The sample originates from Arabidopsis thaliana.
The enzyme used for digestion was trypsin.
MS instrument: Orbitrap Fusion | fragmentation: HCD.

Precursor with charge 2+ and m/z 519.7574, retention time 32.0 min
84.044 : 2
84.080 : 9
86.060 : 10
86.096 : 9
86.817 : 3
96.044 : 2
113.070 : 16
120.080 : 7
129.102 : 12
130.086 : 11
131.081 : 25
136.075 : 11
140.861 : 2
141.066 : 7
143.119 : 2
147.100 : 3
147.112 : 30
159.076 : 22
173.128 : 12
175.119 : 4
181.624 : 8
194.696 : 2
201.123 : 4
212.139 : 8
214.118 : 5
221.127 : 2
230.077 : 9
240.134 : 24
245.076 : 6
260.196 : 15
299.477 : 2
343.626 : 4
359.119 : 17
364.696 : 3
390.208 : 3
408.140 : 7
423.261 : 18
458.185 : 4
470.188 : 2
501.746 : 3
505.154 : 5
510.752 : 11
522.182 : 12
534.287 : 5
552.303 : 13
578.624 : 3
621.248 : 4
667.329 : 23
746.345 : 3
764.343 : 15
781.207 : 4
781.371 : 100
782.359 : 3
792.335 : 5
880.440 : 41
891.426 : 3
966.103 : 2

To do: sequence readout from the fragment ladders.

The precursor m/z of 519.7574 at charge 2+ translates to a neutral mass of 1037.500 Da.

y ions in order from the C-terminus, measured from water plus a proton (19.018):
y1 147.112: +128.094 = K
y2 260.196: +113.084 = L/I
y3 423.261: +163.065 = Y
y4 552.303: +129.042 = E
y5 667.329: +115.026 = D
y6 781.371: +114.042 = N
y7 880.440: +99.069 = V
Subtracting the last y ion from MH+: 158.07 = a gap (could be A + S, or G + T, in either order)

What the steps support is <158.07>VNDEYLK; they leave the rest open. L is written for L/I.

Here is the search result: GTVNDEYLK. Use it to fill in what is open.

Gap 158.07 -> GT (158.069)
The peptide's calculated mass is 1037.503 Da.

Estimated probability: 99%
Marked peaks:
84.044: Imm-E-H2O
84.080: Imm-K-NH3
86.096: Imm-L/I
129.102: y1-H2O
130.086: y1-NH3
131.081: a2
136.075: Imm-Y
141.066: b2-H2O
147.112: y1
159.076: b2
173.128: int(TV-CO)
201.123: int(TV)
214.118: int(VN)
230.077: int(ND)
240.134: b3-H2O
245.076: int(DE)
260.196: y2
359.119: int(NDE)
408.140: int(DEY)
423.261: y3
458.185: int(VNDE)
470.188: b5-NH3
510.752: precursor-H2O(2+)
522.182: int(NDEY)
534.287: y4-H2O
552.303: y4
667.329: y5
764.343: y6-NH3
781.371: y6
880.440: y7